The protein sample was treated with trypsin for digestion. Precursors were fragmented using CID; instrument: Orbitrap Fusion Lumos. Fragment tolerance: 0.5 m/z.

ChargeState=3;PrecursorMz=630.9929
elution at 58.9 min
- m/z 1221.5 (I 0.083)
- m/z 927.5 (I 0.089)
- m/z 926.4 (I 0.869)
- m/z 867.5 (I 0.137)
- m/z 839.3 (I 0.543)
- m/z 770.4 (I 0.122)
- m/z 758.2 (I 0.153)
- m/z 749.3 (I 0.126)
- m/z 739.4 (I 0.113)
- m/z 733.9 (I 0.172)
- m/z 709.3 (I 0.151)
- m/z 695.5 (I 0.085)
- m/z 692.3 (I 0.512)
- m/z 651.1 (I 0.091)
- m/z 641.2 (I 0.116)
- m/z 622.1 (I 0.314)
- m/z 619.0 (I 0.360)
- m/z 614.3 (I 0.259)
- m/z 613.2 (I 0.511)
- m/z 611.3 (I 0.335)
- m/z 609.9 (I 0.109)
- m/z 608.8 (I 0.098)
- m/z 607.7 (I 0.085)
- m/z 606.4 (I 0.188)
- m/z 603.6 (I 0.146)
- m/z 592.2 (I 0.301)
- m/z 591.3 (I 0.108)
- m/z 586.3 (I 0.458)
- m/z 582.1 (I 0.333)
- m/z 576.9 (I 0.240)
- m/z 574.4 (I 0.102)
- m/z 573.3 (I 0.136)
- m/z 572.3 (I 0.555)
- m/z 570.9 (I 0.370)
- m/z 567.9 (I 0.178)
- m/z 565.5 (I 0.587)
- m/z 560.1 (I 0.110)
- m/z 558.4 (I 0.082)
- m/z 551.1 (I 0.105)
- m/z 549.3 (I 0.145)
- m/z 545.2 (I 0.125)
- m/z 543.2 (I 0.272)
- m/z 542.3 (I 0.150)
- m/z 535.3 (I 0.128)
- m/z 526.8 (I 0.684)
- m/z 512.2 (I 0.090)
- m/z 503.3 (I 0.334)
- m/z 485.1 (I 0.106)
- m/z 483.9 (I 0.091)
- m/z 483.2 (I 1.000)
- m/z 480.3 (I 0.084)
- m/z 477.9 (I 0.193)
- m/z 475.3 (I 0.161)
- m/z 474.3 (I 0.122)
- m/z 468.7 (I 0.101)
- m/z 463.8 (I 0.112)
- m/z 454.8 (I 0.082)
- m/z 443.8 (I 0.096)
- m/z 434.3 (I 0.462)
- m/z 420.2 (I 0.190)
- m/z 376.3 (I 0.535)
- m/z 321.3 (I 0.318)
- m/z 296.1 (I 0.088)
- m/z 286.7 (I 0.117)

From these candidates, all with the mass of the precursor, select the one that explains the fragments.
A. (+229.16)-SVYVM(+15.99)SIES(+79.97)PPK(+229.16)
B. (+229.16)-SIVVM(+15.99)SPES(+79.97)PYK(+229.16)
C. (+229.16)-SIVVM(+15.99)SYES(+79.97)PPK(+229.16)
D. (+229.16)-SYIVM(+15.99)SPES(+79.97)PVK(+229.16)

D, sequence (+229.16)-SYIVM(+15.99)SPES(+79.97)PVK(+229.16).

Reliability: confident, 99%
Peak identities: y6^2+ at 483.2, b6 at 926.4, y7^2+ at 526.8, y3 at 572.3, b5 at 839.3, y1 at 376.3, b4 at 692.3, y6-H3PO4^2+ at 434.3, b9-H3PO4^2+ at 611.3, b7-H2O^2+ at 503.3, y4-H3PO4^2+ at 321.3, b8^2+ at 576.9, y7-H3PO4^2+ at 477.9, b8-H2O^2+ at 567.9, y2 at 475.3, b11^2+ at 758.2, y3 isotope at 573.3, b11-H2O^2+ at 749.3, y6-H2O^2+ at 474.3, y5-H3PO4 at 770.4, y3^2+ at 286.7, y4 at 739.4, b6^2+ at 463.8, y8-H2O^2+ at 591.3, b7^2+ at 512.2, b6 isotope at 927.5, b2 at 480.3, b9-H3PO4 at 1221.5, b6-H2O^2+ at 454.8